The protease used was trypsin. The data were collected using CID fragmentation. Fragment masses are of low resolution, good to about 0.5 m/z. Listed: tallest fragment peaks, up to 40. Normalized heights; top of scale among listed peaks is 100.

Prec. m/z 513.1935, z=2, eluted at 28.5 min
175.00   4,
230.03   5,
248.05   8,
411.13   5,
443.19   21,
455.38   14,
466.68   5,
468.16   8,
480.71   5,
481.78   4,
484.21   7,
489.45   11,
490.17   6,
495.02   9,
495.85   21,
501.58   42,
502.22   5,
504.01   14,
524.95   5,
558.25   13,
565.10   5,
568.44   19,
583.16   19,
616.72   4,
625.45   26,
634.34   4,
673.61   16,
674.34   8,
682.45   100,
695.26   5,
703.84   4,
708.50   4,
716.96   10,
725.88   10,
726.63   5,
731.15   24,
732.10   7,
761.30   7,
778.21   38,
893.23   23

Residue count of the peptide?
Peptide length = 9 residues.

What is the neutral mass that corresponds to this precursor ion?
Applying (m/z − 1.00728) × 2 yields 1024.372 Da.

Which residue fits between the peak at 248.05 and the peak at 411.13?
The distance between the peaks is 163.08, which fits the residue mass of tyrosine (Y), 163.06.

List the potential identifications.
1. NNDVDGYDN (almost certain, 99%)

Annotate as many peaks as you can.
- y6, 682.45
- b7, 778.21
- b8, 893.23
- b4, 443.19
- y5, 583.16
- precursor-H2O^2+, 504.01
- b5, 558.25
- y4, 468.16
- y2, 248.05
- b7-NH3, 761.30
- y5-H2O, 565.10
- y3, 411.13
- y2-H2O, 230.03

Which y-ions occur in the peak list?
y2, y3, y4, y5 and y6.

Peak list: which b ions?
b4, b5, b7 and b8.

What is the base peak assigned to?
The ion y6 accounts for m/z 682.45: the last 6 residues (VDGYDN), charge 1+.

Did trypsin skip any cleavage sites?
The peptide contains none.